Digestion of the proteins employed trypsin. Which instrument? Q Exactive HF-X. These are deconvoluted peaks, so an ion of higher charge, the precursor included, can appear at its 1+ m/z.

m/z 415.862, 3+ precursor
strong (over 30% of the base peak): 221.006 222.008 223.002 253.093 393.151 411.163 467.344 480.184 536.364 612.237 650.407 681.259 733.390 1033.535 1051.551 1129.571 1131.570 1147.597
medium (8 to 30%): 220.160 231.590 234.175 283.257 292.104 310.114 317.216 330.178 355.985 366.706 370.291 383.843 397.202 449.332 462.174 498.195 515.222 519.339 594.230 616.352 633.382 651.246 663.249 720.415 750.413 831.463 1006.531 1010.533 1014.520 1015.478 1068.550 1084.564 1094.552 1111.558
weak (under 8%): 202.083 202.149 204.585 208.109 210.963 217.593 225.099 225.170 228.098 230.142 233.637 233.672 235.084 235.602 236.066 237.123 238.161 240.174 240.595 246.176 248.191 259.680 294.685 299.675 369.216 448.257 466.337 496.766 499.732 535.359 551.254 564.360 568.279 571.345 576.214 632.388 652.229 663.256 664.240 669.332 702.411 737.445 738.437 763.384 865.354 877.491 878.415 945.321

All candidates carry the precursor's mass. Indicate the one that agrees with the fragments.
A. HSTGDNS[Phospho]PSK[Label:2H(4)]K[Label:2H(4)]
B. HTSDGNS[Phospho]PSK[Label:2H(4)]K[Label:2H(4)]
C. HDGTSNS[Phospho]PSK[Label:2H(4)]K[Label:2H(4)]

C, i.e. HDGTSNS[Phospho]PSK[Label:2H(4)]K[Label:2H(4)].

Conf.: high, 99%
Labelled peaks: 283.26 y2 | 370.29 y3 | 467.34 y4 | 234.18 y4^2 | 253.09 b2 | 310.11 b3 | 411.16 b4 | 498.20 b5 | 612.24 b6 | 449.33 y4-18 | 225.17 y4-18^2 | 536.36 y5-98 | 650.41 y6-98 | 737.45 y7-98 | 448.26 y9-98^2 | 1010.53 y10-98 | 235.08 b2-18 | 292.10 b3-18 | 393.15 b4-18 | 480.18 b5-18 | 240.60 b5-18^2 | 594.23 b6-18 | 681.26 b7-98 | 225.10 a2